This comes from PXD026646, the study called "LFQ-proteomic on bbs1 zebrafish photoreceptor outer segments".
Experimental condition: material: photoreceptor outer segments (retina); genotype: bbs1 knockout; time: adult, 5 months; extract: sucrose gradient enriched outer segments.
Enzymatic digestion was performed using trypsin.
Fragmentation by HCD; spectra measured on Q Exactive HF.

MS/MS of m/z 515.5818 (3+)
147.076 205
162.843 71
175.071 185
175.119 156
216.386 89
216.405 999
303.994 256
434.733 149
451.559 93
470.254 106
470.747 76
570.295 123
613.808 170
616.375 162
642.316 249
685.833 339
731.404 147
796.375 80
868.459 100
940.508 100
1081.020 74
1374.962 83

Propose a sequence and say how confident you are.
SSSGSAEAHDVGSVVR
Estimated confidence: 99%

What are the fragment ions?
147.076 a2, 175.071 b2, 175.119 y1, 434.733 y8++, 470.254 y9++, 570.295 y11++, 613.808 y12++, 616.375 y6, 642.316 y13++, 685.833 y14++, 731.404 y7, 868.459 y8